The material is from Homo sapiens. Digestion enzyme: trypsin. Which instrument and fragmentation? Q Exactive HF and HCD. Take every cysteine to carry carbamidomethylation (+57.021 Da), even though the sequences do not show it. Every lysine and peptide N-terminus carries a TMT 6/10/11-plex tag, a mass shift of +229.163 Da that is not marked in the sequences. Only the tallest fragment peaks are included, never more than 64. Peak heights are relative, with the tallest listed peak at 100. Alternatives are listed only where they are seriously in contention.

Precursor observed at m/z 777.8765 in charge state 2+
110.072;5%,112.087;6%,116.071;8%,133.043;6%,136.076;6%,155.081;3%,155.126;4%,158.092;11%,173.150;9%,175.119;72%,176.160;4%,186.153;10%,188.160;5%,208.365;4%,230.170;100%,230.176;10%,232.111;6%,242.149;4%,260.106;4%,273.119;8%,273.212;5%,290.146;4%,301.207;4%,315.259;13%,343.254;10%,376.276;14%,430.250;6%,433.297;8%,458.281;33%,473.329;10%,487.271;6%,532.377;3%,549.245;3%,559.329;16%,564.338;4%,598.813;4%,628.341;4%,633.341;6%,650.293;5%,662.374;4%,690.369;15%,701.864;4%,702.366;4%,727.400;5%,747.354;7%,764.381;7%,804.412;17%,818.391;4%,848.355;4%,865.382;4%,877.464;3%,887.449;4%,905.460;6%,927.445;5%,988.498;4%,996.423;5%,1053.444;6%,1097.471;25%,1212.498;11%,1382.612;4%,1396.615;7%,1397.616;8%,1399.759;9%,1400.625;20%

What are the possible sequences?
* LDTMNTTCVDR (0.99)

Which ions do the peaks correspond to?
175.119 (y1) | 290.146 (y2) | 549.245 (y4) | 650.293 (y5) | 865.382 (y7) | 996.423 (y8) | 1097.471 (y9) | 1212.498 (y10) | 343.254 (b1) | 458.281 (b2) | 559.329 (b3) | 690.369 (b4) | 804.412 (b5) | 905.460 (b6) | 158.092 (y1-NH3) | 273.119 (y2-NH3) | 848.355 (y7-NH3) | 887.449 (b6-H2O) | 988.498 (b7-H2O) | 315.259 (a1) | 662.374 (a4) | 877.464 (a6) | 232.111 (internal CV-CO) | 260.106 (internal CV) | 112.087 (immonium R-NH3) | 133.043 (immonium C(cam)) | 230.170 (tag ion)

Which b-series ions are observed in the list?
b1, b2, b3, b4, b5 and b6.

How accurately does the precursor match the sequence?
Error in ppm: +0.2 (calculated m/z 777.8763).

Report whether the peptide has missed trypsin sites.
None.

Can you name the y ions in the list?
y1, y2, y4, y5, y7, y8, y9 and y10.